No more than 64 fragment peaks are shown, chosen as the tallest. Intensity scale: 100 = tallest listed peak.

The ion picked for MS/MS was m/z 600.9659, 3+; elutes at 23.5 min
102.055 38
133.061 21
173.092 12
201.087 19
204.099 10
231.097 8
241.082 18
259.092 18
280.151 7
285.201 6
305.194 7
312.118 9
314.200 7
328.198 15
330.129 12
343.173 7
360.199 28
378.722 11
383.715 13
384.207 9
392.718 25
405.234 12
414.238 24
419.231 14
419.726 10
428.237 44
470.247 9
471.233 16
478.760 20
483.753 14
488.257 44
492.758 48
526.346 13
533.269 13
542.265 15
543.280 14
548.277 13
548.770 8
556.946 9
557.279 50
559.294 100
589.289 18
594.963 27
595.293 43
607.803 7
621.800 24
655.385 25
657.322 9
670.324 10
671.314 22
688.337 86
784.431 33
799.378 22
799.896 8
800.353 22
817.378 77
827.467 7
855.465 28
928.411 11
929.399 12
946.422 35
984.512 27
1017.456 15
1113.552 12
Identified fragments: 133.061 = y1, 204.099 = y2, 360.199 = y3, 488.257 = y4, 559.294 = y5, 280.151 = y5++, 688.337 = y6, 817.378 = y7, 946.422 = y8, 1017.456 = y9, 285.201 = b2, 526.346 = b4, 655.385 = b5, 328.198 = b5++, 784.431 = b6, 392.718 = b6++, 855.465 = b7, 428.237 = b7++, 984.512 = b8, 492.758 = b8++, 1113.552 = b9, 557.279 = b9++, 621.800 = b10++, 657.322 = b11++, 343.173 = y3-NH3, 470.247 = y4-H2O, 471.233 = y4-NH3, 542.265 = y5-NH3, 670.324 = y6-H2O, 671.314 = y6-NH3, 800.353 = y7-NH3, 928.411 = y8-H2O, 929.399 = y8-NH3, 383.715 = b6-H2O++, 384.207 = b6-NH3++, 419.231 = b7-H2O++, 419.726 = b7-NH3++, 483.753 = b8-H2O++, 548.277 = b9-H2O++, 548.770 = b9-NH3++, 827.467 = a7, 594.963 = p-H2O+++, 595.293 = p-NH3+++, 173.092 = int. EA-CO, 201.087 = int. EA, 231.097 = int. EE-CO, 241.082 = int. EE-H2O, 259.092 = int. EE, 312.118 = int. EEA-H2O, 330.129 = int. EEA, 102.055 = E immonium
Candidate: KRQLEEAEEEAQRAN (prob. 0.99)
Modified residues: none
Chemical formula: C72H121N25O29
Theoretical neutral mass: 1799.8762 Da
Mass error: -0.2 ppm
Intensity explained: 87%
Backbone bonds with an ion: 12 of 14
Protein match: Myosin-9 (MYH9, P35579)
Residues: 1876-1890
Species: Homo sapiens
Specificity: one end was not made by the enzyme

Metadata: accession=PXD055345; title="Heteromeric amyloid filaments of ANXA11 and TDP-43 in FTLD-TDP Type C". The biological source of the sample is Homo sapiens. Sample details: material: prefrontal cortex, sarkosyl-insoluble filament extract; clinical group: FTLD-TDP type C; extract: sarkosyl-insoluble, chymotrypsin digest; fraction: 1. Protein digestion was performed with chymotrypsin. MS instrument: Q Exactive Plus | fragmentation: HCD.